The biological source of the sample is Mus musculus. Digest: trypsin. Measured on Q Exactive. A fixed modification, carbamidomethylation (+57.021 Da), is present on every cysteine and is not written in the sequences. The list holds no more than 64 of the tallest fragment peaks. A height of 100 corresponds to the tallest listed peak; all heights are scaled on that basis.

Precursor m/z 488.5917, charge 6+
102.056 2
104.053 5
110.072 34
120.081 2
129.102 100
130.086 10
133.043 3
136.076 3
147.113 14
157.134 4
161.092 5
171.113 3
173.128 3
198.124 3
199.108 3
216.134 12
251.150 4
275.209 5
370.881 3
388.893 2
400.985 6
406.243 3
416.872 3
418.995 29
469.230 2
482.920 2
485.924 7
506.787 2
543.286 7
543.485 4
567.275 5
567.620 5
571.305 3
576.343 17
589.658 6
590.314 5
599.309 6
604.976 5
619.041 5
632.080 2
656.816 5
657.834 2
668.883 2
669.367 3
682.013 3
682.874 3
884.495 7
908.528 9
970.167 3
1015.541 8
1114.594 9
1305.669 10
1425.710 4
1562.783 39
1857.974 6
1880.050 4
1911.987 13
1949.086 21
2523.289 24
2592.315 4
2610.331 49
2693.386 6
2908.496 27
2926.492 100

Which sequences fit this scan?
SKTSNRPLMVIHHLDECPHSQALKK
Confidence in the match: 0.99
Other candidates: none close

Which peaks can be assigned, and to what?
y1 (147.113), y2 (275.209), y7 2+ (406.243), y8 (908.528), y10 2+ (599.309), y11 2+ (656.816), y12 (1425.710), y13 (1562.783), y14 3+ (567.275), y15 3+ (604.976), y16 (1911.987), y21 (2523.289), y22 (2610.331), y22 2+ (1305.669), b2 (216.134), b8 (884.495), b9 (1015.541), b10 (1114.594), b12 2+ (682.874), y1-H2O (129.102), y1-NH3 (130.086), y22-H2O (2592.315), y23-H2O (2693.386), b2-H2O (198.124), b2-NH3 (199.108), p (2926.492), internal-IH (251.150), imm E (102.056), imm M (104.053), imm H (110.072), imm C(cam) (133.043)

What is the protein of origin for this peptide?
Anterior gradient protein 2 homolog (Agr2, O88312), residues 65 to 89.

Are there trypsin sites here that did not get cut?
missed=2; after K2 and K24.